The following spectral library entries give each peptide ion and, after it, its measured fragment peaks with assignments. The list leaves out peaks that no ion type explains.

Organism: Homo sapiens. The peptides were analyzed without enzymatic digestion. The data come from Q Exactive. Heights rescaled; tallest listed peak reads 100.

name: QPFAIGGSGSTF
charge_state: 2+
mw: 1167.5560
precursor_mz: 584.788
peakList:
- {MZ: 166.086, int: 89, annotation: "y1+"}
- {MZ: 171.076, int: 7, annotation: "internal ST-H2O"}
- {MZ: 189.087, int: 5, annotation: "internal ST"}
- {MZ: 208.108, int: 10, annotation: "b2-H2O+"}
- {MZ: 209.092, int: 12, annotation: "b2-NH3+"}
- {MZ: 219.113, int: 8, annotation: "internal FA"}
- {MZ: 249.123, int: 14, annotation: "y2-H2O+"}
- {MZ: 259.104, int: 4, annotation: "internal GGSG"}
- {MZ: 267.134, int: 54, annotation: "y2+"}
- {MZ: 316.166, int: 5, annotation: "internal PFA"}
- {MZ: 356.161, int: 36, annotation: "b3-NH3+"}
- {MZ: 426.215, int: 14, annotation: "b4-H2O+"}
- {MZ: 427.197, int: 100, annotation: "b4-NH3+"}
- {MZ: 429.250, int: 4, annotation: "internal PFAI"}
- {MZ: 444.226, int: 5, annotation: "b4+"}
- {MZ: 539.297, int: 19, annotation: "b5-H2O+"}
- {MZ: 540.283, int: 41, annotation: "b5-NH3+"}
- {MZ: 557.308, int: 16, annotation: "b5+"}
- {MZ: 596.323, int: 7, annotation: "b6-H2O+"}
- {MZ: 597.305, int: 15, annotation: "b6-NH3+"}
- {MZ: 614.327, int: 7, annotation: "b6+"}
- {MZ: 653.338, int: 16, annotation: "b7-H2O+"}
- {MZ: 654.333, int: 4, annotation: "b7-NH3+"}
- {MZ: 671.350, int: 11, annotation: "b7+"}
- {MZ: 740.372, int: 21, annotation: "b8-H2O+"}
- {MZ: 758.387, int: 4, annotation: "b8+"}
- {MZ: 797.394, int: 64, annotation: "b9-H2O+"}
- {MZ: 815.400, int: 8, annotation: "b9+"}
- {MZ: 884.426, int: 52, annotation: "b10-H2O+"}
- {MZ: 902.435, int: 14, annotation: "b10+"}
- {MZ: 985.472, int: 14, annotation: "b11-H2O+"}
- {MZ: 1003.484, int: 4, annotation: "b11+"}
Match probability: 0.99

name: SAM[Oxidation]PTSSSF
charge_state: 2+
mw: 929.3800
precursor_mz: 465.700
peakList:
- {MZ: 131.081, int: 8, annotation: "a2+"}
- {MZ: 159.076, int: 8, annotation: "b2+"}
- {MZ: 166.086, int: 100, annotation: "y1+"}
- {MZ: 235.107, int: 8, annotation: "y2-H2O+"}
- {MZ: 242.113, int: 7, annotation: "b3-CH4SO+"}
- {MZ: 253.118, int: 40, annotation: "y2+"}
- {MZ: 268.130, int: 15, annotation: "internal PTS-H2O"}
- {MZ: 286.138, int: 8, annotation: "internal PTS"}
- {MZ: 306.112, int: 26, annotation: "b3+"}
- {MZ: 328.133, int: 4, annotation: "internal M[Oxidation]PT-H2O"}
- {MZ: 346.145, int: 5, annotation: "internal M[Oxidation]PT"}
- {MZ: 504.217, int: 9, annotation: "b5+"}
- {MZ: 625.284, int: 7, annotation: "y6+"}
- {MZ: 701.314, int: 6, annotation: "b8-CH4SO+"}
Match probability: 0.99